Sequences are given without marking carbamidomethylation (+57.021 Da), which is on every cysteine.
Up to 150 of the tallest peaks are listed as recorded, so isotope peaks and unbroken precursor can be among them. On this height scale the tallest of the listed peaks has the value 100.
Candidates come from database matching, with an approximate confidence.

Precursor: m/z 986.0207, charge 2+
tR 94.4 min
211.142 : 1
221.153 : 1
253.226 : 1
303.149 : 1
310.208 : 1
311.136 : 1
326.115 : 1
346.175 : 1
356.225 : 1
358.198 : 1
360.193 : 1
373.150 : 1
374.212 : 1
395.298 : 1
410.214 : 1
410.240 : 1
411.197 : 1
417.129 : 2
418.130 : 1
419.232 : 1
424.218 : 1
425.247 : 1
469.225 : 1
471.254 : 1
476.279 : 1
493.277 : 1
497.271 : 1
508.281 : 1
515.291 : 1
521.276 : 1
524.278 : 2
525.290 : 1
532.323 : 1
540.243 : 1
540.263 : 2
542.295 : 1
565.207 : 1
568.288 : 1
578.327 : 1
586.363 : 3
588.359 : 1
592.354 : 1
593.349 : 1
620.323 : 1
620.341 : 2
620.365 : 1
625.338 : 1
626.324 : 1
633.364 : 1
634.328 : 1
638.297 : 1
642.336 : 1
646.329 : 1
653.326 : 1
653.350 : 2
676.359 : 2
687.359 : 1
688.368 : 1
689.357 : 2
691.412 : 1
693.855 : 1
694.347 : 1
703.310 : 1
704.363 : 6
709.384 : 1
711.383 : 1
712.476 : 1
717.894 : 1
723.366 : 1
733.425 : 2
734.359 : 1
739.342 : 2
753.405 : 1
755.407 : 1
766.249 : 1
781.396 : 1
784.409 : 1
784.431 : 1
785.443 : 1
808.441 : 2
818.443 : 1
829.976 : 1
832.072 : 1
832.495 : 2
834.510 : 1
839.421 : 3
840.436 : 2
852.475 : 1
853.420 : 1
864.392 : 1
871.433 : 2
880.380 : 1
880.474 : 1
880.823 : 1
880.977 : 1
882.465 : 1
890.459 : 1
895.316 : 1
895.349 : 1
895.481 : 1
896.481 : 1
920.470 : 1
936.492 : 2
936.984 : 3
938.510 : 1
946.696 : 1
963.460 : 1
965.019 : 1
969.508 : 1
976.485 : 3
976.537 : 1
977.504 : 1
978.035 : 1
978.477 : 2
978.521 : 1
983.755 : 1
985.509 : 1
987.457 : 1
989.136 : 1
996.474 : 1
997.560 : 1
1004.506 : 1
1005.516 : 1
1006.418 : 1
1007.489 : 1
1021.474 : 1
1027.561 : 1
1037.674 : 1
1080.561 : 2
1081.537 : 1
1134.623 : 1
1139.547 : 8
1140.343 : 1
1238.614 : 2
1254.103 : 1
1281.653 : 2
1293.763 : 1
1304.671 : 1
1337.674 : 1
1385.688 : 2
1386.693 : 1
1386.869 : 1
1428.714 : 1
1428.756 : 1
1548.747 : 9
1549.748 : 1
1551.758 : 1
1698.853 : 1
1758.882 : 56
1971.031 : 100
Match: VLPIYFVYHYLETTGR
Probability: 99%
Chemical formula: C96H139N21O24
Calculated mass: 1970.0302 Da
Precursor mass error: -1.7 ppm
Bonds covered: 10 of 15
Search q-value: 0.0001
Fragment matches:
b3	310.208
int PIYF	521.276
b5	586.363
int PIYFV	620.341
y6	676.359
b6	733.425
b7	832.495
y7	839.421
y14-NH3^2	871.433
y15^2	936.492
y8	976.485
precursor-NH3^2	977.504
y9	1139.547
y10	1238.614
y11	1385.688
y11 isotope	1386.693
y12	1548.747
y12 isotope	1549.748
y14	1758.882
precursor	1971.031
Likely co-fragmented peptide: IGAAASAFYINDAATLFPR/2 at m/z 985.01, with b6 471.254, y4 532.323, b7 542.295, b8 689.357

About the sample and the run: For digestion, trypsin was used. Note that the instrument was timsTOF Pro.